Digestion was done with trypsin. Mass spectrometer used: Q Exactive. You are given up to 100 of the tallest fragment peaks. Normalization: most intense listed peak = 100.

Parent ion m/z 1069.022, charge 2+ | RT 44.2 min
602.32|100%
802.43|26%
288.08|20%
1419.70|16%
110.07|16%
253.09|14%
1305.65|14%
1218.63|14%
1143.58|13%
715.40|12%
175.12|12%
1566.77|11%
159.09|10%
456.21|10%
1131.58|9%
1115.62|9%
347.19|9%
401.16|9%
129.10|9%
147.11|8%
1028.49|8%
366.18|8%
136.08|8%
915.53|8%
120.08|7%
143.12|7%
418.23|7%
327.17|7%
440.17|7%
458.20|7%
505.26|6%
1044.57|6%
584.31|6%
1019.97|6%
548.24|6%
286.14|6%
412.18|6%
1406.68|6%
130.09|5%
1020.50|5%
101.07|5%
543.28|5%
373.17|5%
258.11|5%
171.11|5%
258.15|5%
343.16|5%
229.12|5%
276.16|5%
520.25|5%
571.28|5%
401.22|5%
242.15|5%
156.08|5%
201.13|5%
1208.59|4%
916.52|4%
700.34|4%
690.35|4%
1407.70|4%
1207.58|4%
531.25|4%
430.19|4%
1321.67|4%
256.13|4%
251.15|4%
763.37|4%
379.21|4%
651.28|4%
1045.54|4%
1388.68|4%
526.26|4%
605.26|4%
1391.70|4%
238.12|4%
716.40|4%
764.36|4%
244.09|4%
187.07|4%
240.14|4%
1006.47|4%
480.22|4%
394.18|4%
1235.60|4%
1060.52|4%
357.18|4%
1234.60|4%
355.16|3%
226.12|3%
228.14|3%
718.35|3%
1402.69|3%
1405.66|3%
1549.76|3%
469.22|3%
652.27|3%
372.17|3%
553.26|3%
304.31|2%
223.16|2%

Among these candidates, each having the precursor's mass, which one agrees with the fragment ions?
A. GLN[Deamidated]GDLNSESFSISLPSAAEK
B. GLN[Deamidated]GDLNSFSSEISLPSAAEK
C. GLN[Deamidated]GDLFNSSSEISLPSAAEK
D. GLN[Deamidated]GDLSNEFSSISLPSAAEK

GLN[Deamidated]GDLFNSSSEISLPSAAEK, candidate C.

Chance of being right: 0.98
What each peak is: F immonium = 120.08, y1-H2O+ = 129.10, y1-NH3+ = 130.09, a2+ = 143.12, y1+ = 147.11, b2+ = 171.11, int. IS = 201.13, int. LN[Deamidated] = 229.12, int. PSA-H2O = 238.12, int. PSA = 256.13, a3+ = 258.15, y2+ = 276.16, b3+ = 286.14, int. N[Deamidated]GD = 288.08, int. PSAA = 327.17, b4+ = 343.16, y3+ = 347.19, y4+ = 418.23, a5+ = 430.19, b5-H2O+ = 440.17, int. PSAAE = 456.21, b5+ = 458.20, y5+ = 505.26, a6+ = 543.28, b6-H2O+ = 553.26, b6+ = 571.28, y6-H2O+ = 584.31, y6+ = 602.32, a7+ = 690.35, b7-H2O+ = 700.34, y7+ = 715.40, b7+ = 718.35, y8+ = 802.43, y9+ = 915.53, y10+ = 1044.57, precursor-NH3++ = 1060.52, y11+ = 1131.58, y12+ = 1218.63, y13+ = 1305.65, y14-NH3+ = 1402.69, y14+ = 1419.70, y15-NH3+ = 1549.76, y15+ = 1566.77